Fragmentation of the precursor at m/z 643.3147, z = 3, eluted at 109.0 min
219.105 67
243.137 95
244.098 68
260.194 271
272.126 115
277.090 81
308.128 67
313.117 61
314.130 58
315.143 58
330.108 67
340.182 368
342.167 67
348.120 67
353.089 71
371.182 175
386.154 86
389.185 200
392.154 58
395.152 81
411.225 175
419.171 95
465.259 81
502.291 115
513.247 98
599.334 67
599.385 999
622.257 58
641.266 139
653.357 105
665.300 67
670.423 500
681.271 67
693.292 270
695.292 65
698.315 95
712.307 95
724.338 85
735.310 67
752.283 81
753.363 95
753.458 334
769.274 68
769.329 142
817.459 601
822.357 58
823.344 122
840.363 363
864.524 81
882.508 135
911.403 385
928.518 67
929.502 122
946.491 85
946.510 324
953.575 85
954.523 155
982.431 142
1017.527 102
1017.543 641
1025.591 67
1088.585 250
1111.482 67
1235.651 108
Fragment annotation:
- y5+, 599.385
- y6+, 670.423
- y7+, 817.459
- y8+, 946.491
- y9+, 1017.543
- y10+, 1088.585
- y11+, 1235.651
- b7+, 693.292
- b8+, 840.363
- b9+, 911.403
- b10+, 982.431
- b11+, 1111.482
- y7-CH4SO+, 753.458
- y8-CH4SO+, 882.508
- b8-H2O+, 822.357
- b8-NH3+, 823.344
- a7+, 665.300
- internal-IE, 243.137
- internal-AAE, 272.126
- internal-EM(ox), 277.090
- internal-SGY, 308.128
Sequences that fit:
* AAQDSGYFAAEM(ox)APIELK	90%
Mods: oxidation on M12
Formula: C85H130N20O29S
Calculated monoisotopic mass: 1926.9033 Da
Share of listed intensity explained: 54%
Bond coverage: 7 of 17
Neutral mass: 1926.922 Da
Order taken from the database: A1-Y7, P14-K18

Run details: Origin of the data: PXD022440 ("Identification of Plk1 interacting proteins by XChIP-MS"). The sample is from Xenopus laevis. The study asks which chromatin-bound and nuclear proteins interact with Polo-like kinase 1 during unperturbed DNA replication in Xenopus egg extracts. Sperm nuclei replicated in extract for 15 or 60 minutes were cross-linked, their chromatin was sheared, and it was immunoprecipitated with anti-Plk1 or pre-immune control serum before shotgun proteomics. Sample details: material: chromatin immunoprecipitate from sperm nuclei replicated in egg extract; extract: formaldehyde cross-linked chromatin immunoprecipitation, in-gel tryptic digest. Protein cleavage by trypsin. The mass spectrometer used for acquisition was TripleTOF 4600.